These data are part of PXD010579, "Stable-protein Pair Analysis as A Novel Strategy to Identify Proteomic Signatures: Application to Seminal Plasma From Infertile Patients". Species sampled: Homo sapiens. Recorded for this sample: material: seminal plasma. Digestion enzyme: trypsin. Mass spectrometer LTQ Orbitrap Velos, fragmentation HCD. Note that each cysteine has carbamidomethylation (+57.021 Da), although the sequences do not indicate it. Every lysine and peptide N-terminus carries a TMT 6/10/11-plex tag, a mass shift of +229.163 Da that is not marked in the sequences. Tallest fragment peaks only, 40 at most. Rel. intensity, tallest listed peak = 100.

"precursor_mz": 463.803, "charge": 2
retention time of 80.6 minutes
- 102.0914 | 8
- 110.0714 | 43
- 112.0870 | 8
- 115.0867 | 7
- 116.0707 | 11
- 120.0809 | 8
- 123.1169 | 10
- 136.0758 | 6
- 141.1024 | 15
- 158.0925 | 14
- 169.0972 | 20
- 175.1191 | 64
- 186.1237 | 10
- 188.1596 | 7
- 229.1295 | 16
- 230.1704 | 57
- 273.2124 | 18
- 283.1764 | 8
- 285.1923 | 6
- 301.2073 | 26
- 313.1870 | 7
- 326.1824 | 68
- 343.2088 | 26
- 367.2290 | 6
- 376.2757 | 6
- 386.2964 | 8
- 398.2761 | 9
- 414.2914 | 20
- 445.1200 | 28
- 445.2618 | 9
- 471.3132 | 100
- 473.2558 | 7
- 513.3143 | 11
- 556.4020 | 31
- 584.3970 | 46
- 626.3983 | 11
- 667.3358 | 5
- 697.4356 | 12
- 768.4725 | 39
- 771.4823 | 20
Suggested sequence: ALGIPAR
Est. probability: 95%
Runners-up: none in contention
Mods: only the fixed ones
Chemical formula: C39[13C]4H76N11[15N]O10
Monoisotopic mass: 925.5912 Da
Share of listed intensity explained: 67%
Assigned peaks: {"imm. R-NH3": 112.0870, "internal-PA-CO": 141.1024, "y1-NH3": 158.0925, "internal-PA": 169.0972, "y1": 175.1191, "y2-NH3": 229.1295, "cleaved tag": 230.1704, "a1": 273.2124, "b1": 301.2073, "y3-NH3": 326.1824, "y3": 343.2088, "a2": 386.2964, "b2": 414.2914, "b3": 471.3132, "y5": 513.3143, "a4": 556.4020, "b4": 584.3970, "y6": 626.3983}